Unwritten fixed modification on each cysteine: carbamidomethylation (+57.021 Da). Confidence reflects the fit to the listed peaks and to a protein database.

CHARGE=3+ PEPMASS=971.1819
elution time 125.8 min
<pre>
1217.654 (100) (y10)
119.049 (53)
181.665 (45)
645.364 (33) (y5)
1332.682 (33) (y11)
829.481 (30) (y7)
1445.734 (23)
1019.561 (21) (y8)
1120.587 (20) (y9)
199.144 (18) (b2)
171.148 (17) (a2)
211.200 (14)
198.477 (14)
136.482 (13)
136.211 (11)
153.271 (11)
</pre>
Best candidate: VVLGSPLAGESLDEVLDPTW[Trp->Kynurenin]AIEEIVR
Probability correct: 0.40
Observed mass: 2910.524 Da

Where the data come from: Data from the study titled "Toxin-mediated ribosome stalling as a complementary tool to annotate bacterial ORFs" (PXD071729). The sample derives from Mycobacterium tuberculosis H37Rv. The protease used was trypsin. The experiment used Orbitrap Eclipse as its mass spectrometer.